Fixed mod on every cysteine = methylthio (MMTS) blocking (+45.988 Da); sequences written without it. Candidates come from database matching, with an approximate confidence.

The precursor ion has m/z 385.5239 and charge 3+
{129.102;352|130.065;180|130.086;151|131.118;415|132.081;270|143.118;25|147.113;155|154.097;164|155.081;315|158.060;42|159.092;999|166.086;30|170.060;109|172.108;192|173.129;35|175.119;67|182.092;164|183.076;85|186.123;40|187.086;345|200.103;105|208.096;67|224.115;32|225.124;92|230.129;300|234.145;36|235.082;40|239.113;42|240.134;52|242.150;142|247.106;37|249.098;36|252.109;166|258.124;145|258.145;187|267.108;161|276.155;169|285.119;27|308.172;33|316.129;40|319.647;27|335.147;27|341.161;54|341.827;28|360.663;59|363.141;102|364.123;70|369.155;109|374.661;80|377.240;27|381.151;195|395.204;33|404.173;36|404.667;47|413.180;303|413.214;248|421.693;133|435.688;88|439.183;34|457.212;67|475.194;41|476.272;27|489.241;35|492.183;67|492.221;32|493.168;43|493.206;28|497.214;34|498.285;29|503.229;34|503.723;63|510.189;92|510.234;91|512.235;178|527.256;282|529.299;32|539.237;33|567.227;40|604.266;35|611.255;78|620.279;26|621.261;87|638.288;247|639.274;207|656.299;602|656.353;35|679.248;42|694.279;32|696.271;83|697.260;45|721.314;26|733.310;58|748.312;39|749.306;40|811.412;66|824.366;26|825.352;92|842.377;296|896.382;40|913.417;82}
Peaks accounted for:
- 147.113: y1
- 276.155: y2
- 413.214: y3
- 527.256: y4
- 656.299: y5
- 842.377: y6
- 421.693: y6 2+
- 913.417: y7
- 457.212: y7 2+
- 242.150: b2
- 129.102: y1-H2O
- 130.086: y1-NH3
- 258.145: y2-H2O
- 395.204: y3-H2O
- 510.234: y4-NH3
- 638.288: y5-H2O
- 639.274: y5-NH3
- 319.647: y5-H2O 2+
- 824.366: y6-H2O
- 825.352: y6-NH3
- 413.180: y6-NH3 2+
- 896.382: y7-NH3
- 512.235: y8-H2O 2+
- 225.124: b2-NH3
- 172.108: internal QA-CO
- 200.103: internal QA
- 224.115: internal NH-CO
- 230.129: internal AW-CO
- 239.113: internal HE-CO
- 249.098: internal HE-H2O
- 252.109: internal NH
- 258.124: internal AW
- 267.108: internal HE
- 316.129: internal WE
- 363.141: internal ENH-H2O
- 381.151: internal ENH
- 567.227: internal WENH
- 159.092: imm(W)
Match: IQAWENHEK
Probability correct: 0.99
Elemental formula: C51H75N15O16; Monoisotopic mass: 1153.5516 Da; Mass error: -1.5 ppm; Explained intensity: 60%; Cleavages seen: 7 of 8; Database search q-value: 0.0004; Protein match: Remorin C-terminal domain-containing protein (AXG93_4332s1040, A0A176W2E2); Protein positions: 755-763; Order not shown by the fragments: I1-Q2

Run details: Sample from Marchantia polymorpha. Enzyme: trypsin. Spectra from Orbitrap Exploris 480, fragmentation method HCD.